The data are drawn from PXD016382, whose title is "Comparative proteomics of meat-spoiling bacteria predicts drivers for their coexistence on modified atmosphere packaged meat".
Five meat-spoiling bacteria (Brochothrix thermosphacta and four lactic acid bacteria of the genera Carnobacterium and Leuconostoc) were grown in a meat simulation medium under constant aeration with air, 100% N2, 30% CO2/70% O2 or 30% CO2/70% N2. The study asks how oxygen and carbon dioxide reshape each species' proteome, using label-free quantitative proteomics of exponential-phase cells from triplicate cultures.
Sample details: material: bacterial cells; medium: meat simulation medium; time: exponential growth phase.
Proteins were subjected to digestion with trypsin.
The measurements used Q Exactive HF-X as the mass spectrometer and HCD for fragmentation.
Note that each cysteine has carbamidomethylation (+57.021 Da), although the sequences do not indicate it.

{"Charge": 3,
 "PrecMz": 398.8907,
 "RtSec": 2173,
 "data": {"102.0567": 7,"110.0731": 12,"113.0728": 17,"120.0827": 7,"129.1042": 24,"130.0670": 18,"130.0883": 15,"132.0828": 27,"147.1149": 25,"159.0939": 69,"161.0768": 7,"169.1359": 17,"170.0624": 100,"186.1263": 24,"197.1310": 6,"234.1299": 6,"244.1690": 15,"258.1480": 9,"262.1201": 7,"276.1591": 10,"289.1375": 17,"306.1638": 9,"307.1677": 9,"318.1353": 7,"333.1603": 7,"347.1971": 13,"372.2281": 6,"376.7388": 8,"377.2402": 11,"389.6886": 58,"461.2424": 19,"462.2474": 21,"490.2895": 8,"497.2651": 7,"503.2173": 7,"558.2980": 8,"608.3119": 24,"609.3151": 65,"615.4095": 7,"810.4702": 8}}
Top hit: GMPVTVIGHQR (60%)
Matched peaks: y_4+ = 497.2651, y_7+ = 810.4702, a_2+ = 161.0768, Imm-H = 110.0731